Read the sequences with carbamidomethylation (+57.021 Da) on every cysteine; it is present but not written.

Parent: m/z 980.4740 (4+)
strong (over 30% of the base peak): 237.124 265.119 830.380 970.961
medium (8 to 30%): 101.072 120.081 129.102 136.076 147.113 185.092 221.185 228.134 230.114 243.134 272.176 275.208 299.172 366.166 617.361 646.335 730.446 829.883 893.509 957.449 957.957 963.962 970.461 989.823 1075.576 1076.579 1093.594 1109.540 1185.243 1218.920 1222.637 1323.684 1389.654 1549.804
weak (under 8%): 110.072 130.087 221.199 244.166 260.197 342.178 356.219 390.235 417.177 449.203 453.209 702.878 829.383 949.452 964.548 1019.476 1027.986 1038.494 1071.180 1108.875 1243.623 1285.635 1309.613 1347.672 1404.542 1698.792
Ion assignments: [(147.11, "y1+"), (275.21, "y2+"), (390.24, "y3+"), (617.36, "y5+"), (730.45, "y6+"), (893.51, "y7+"), (964.55, "y8+"), (1093.59, "y9+"), (1222.64, "y10+"), (1323.68, "y11+"), (963.96, "y16++"), (1027.99, "y17++"), (265.12, "b2+"), (366.17, "b3+"), (129.10, "y1-H2O+"), (130.09, "y1-NH3+"), (1075.58, "y9-H2O+"), (1019.48, "y17-NH3++"), (449.20, "b4-H2O+"), (1038.49, "b18-NH3++"), (237.12, "a2+"), (228.13, "int. NL"), (230.11, "int. TQ"), (243.13, "int. LE"), (101.07, "immonium Q"), (136.08, "immonium Y"), (1076.58, "y9-H2O+ iso1")]
Possible sequences:
* TYTTQLEDLRQEASNLQTQENMTEEAYINLDKK picked at isotope +1 [strong]
Mods: none
Elemental formula: C165H265N45O63S
Theoretical neutral mass: 3916.8637 Da
Protein: Nesprin-2 (SYNE2, Q8WXH0)
Residues: 4500-4532
Protein's organism: Homo sapiens
Stretches of unproven order: T1-Y2, T4-L16, T18-M22, N29-L30

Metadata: Sample source (organism): Homo sapiens. Sample conditions: material: bladder tissue; method: LC-MS/MS, Q Exactive HF. The sample was digested using trypsin. Fragmentation mode: HCD.